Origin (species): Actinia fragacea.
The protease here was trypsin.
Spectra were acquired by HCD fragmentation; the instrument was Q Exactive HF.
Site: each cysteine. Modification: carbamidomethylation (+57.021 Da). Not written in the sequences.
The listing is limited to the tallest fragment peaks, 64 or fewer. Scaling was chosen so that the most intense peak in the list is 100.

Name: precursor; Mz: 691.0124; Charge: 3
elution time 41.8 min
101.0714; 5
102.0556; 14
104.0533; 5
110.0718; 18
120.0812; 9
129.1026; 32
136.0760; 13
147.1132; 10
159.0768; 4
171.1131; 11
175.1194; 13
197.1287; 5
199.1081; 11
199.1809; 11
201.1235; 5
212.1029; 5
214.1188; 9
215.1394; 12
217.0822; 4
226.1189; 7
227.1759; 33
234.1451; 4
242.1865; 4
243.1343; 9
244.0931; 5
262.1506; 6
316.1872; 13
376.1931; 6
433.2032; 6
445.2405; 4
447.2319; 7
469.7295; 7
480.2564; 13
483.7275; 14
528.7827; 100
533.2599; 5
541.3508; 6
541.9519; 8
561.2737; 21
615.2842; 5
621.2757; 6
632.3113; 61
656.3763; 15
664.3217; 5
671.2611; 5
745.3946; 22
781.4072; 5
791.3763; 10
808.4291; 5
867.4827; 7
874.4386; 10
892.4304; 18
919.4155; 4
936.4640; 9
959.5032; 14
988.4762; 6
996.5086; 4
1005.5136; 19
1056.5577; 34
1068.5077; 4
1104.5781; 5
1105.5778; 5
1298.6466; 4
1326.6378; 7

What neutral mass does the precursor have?
With 1.00728 as the proton mass, (m/z − 1.00728) × 3 = 2070.015 Da.

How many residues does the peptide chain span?
Length: 18 residues.

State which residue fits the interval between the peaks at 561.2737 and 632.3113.
The step is 71.0376; alanine (A) has residue mass 71.0371 and matches it.

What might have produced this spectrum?
KIWLDPNESNEIANANSR
How sure: high

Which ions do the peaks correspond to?
y6	632.3113
y7	745.3946
y5	561.2737
b5	656.3763
immonium E	102.0556
y1	175.1194
y8	874.4386
b11	1326.6378
b7	867.4827
y4	447.2319
y9	988.4762
y2	262.1506
b4	541.3508
y3	376.1931
y6-NH3	615.2842
internal PNESNE	671.2611
b8	996.5086
a11	1298.6466
b2	242.1865

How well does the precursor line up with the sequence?
From the calculated m/z, 691.0116, an error of +1.1 ppm follows.

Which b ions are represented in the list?
b2, b4, b5, b7, b8 and b11.

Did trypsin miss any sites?
1 missed: after K1.